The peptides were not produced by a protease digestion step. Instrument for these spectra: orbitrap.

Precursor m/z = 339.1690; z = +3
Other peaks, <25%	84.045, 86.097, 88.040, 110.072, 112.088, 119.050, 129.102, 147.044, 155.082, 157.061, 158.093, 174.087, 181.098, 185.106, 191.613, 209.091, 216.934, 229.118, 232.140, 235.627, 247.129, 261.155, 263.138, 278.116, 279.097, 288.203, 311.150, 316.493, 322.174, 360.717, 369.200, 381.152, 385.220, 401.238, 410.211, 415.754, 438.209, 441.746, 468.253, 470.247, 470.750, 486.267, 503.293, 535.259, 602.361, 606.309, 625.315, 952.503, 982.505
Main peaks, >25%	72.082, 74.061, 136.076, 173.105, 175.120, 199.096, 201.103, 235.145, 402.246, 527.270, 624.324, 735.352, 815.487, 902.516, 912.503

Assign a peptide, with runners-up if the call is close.
YVEPGTHGR
Chance of being right: 99%

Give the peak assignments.
- immonium V, 72.082
- immonium T, 74.061
- immonium E-H2O, 84.045
- immonium H, 110.072
- immonium R-NH3, 112.088
- immonium Y, 136.076
- y1-NH3, 158.093
- y1, 175.120
- y3^2+, 185.106
- y2, 232.140
- a2, 235.145
- y4^2+, 235.627
- b2, 263.138
- y3, 369.200
- y4, 470.247
- y5, 527.270
- y6-H2O, 606.309
- y6, 624.324
- y7-H2O, 735.352
Probable second peptide in the scan: NSGRVTNLR [z=3] - y2 288.203, y3 402.246, y4 503.293, y5 602.361, y7 815.487, y8 902.516